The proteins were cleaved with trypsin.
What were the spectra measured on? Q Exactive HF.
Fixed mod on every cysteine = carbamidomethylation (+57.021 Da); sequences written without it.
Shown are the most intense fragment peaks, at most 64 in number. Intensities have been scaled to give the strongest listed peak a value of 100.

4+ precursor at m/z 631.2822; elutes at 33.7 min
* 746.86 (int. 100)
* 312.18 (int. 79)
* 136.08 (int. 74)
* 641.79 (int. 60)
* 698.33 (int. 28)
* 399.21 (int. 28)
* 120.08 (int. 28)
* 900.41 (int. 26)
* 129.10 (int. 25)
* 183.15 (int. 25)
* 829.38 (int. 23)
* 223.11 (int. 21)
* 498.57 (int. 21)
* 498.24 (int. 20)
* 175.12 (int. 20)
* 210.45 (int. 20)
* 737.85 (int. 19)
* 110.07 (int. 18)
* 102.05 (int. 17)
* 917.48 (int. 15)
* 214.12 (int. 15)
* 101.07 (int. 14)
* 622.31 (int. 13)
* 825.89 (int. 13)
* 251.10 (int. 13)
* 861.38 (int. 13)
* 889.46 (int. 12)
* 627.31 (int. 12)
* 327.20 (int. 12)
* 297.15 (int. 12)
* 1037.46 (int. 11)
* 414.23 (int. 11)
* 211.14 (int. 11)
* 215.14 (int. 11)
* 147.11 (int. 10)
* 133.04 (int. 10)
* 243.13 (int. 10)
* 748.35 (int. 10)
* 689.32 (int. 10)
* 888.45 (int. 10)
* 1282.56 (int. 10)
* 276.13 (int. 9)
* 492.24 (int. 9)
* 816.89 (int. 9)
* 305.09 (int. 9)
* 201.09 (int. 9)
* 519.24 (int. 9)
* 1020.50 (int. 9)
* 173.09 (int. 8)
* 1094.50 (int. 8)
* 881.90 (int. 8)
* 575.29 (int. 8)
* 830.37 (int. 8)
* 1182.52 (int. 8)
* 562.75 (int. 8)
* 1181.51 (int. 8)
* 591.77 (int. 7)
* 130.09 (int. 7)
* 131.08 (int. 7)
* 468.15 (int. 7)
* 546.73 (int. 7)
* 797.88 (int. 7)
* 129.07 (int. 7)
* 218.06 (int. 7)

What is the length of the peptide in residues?
It contains 23 residues.

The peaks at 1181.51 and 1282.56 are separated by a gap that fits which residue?
A residue mass of 101.05, that of threonine (T), matches the observed gap of 101.05.

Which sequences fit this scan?
YSGCFQEGTPLTGSHASDLDHSR
Estimated confidence: 99%

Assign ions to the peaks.
101.07: immonium Q
102.05: immonium E
110.07: immonium H
120.08: immonium F
133.04: immonium C(cam)
136.08: immonium Y
175.12: y1
183.15: int(PL-CO)
211.14: int(PL)
215.14: int(LT)
218.06: int(GC)
223.11: a2
251.10: b2
276.13: int(FQ)
305.09: int(SGC)
399.21: y3
468.15: b4
498.24: y14+++
498.57: y14+++ iso1
519.24: y9++
562.75: y10++
627.31: y5
641.79: y12++
689.32: y13-H2O++
698.33: y13++
737.85: y14-H2O++
746.86: y14++
816.89: y16-H2O++
825.89: y16++
829.38: y7
881.90: y17-NH3++
900.41: y8
1037.46: y9
1181.51: y11
1182.52: y11 iso1
1282.56: y12